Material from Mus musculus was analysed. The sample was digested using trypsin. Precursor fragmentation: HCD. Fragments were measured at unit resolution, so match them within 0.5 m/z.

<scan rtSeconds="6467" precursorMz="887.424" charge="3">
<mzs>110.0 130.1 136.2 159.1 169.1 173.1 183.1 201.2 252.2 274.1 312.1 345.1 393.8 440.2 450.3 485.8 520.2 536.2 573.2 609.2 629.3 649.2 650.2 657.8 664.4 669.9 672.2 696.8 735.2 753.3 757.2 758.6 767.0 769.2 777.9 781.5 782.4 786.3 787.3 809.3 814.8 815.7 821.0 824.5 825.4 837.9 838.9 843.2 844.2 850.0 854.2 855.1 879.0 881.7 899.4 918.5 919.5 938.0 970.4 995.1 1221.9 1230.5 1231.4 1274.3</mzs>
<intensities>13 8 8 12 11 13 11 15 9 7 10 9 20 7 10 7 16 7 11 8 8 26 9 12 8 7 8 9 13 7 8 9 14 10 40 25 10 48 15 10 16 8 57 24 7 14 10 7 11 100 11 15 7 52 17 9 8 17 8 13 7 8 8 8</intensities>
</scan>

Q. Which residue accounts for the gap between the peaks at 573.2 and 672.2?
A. The spacing of 99.0 matches valine (V), whose residue mass is 99.1.

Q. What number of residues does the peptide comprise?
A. 24 amino acid residues.

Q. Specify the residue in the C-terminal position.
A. Arginine [R].

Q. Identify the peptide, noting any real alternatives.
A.
1) ISEGADVNVKDFAGWTALHEAC[Carbamidomethyl]NR | very strong

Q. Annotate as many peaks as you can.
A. 110.0 imm. H, 159.1 imm. W, 173.1 a(2)+, 183.1 b(2)-H2O+, 201.2 b(2)+, 312.1 b(3)-H2O+, 393.8 y(6)++ or b(8)++, 440.2 b(5)-H2O+, 450.3 y(7)++, 485.8 y(8)++, 520.2 y(4)+, 536.2 y(9)++, 573.2 b(6)+, 629.3 y(10)++ or b(12)-H2O++, 649.2 y(5)+, 650.2 y(5)+ isotope, 657.8 y(11)++ or y(17)-H2O+++, 672.2 b(7)+, 696.8 y(18)+++, 735.2 y(19)+++, 767.0 y(13)++, 769.2 y(6)-NH3+ or b(8)-NH3+, 777.9 y(21)+++, 786.3 y(6)+ or b(8)+, 821.0 y(22)+++, 824.5 y(14)++, 850.0 y(23)+++, 899.4 y(7)+, 938.0 y(16)++ or b(18)++, 970.4 y(8)+, 995.1 y(17)++, 1230.5 y(22)++, 1274.3 y(23)++

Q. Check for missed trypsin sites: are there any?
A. Count: 1. Location: after K10.

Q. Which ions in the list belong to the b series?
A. b2, b6 and b7.

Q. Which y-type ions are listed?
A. y4, y5, y7, y8, y9, y13, y14, y17, y18, y19, y21, y22 and y23.

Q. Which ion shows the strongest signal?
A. Peak m/z 850.0 -> y(23)+++: the last 23 residues (SEGADVNVKDFAGWTALHEACNR), charge 3+.